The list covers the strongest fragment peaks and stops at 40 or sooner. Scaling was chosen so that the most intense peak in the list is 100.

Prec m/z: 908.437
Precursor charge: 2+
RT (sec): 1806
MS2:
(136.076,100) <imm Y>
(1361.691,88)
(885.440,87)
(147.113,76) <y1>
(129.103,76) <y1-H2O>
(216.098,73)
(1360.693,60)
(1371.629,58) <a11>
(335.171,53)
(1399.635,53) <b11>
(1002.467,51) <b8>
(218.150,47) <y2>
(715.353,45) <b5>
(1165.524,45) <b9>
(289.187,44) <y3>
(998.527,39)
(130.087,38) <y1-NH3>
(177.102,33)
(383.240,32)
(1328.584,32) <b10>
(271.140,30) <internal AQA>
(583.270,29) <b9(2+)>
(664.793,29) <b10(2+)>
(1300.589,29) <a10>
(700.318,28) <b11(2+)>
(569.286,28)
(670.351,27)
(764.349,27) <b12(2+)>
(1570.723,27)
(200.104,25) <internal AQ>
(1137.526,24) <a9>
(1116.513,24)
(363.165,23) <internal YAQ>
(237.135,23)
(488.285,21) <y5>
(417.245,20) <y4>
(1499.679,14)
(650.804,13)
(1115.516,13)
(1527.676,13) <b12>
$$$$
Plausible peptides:
1. KWREDTGEYYAQAAK [0.99]
Molecular formula: C81H118N22O26 | Backbone bonds with an ion: 8 of 14 | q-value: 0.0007 | Protein's organism: Arabidopsis thaliana | Stretches of unproven order: K1-D5, T6-E8

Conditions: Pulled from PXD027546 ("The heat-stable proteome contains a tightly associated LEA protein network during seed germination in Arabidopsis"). Material from Arabidopsis thaliana was analysed. Sample details: strain: Col-0; genotype: wild type; extract: heat-stable protein fraction. Proteins were subjected to digestion with trypsin. Instrument: Q Exactive HF, HCD.